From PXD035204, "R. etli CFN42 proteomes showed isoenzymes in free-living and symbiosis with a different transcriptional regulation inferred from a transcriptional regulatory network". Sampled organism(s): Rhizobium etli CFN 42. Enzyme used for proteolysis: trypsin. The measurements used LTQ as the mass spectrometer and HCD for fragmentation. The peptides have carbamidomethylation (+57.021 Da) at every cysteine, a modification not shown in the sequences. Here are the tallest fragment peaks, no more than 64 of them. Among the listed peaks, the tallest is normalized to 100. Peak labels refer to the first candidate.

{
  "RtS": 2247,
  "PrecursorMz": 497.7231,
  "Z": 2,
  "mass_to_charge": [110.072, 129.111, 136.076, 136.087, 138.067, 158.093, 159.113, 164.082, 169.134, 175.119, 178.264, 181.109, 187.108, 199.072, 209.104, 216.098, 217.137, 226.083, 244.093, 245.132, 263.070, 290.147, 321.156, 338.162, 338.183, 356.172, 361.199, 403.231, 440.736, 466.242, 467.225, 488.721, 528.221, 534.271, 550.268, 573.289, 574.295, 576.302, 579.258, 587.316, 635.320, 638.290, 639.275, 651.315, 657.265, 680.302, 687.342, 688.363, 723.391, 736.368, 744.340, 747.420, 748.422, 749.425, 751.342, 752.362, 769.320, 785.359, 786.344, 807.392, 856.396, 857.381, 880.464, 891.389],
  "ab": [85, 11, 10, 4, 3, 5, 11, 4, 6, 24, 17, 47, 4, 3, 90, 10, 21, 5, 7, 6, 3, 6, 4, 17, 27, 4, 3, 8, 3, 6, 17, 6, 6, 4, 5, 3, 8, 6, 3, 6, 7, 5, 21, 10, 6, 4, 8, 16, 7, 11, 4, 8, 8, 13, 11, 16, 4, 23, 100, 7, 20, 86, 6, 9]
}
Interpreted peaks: 175.12 = y1 +R | 338.18 = y2 +Y | 467.23 = y3 +Q[+0.9840] | 639.28 = y5 +GD | 786.34 = y6 +F | 857.38 = y7 +A | 209.10 = b2 +HA | 356.17 = b3 +F | 528.22 = b5 +GD | 657.27 = b6 +Q[+0.9840] | 158.09 = y1-NH3 | 321.16 = y2-NH3 | 769.32 = y6-NH3 | 338.16 = b3-H2O | 181.11 = a2 | 488.72 = parent-H2O^2 | 110.07 = imm H | 136.08 = imm Y
Proposed peptide: HAFGDQ[+0.9840]YR
Estimated confidence: 99%
Lower-ranked matches: n/a
Formula: C44H59N13O14 | Precursor error: +1.2 ppm | Intensity explained: 60%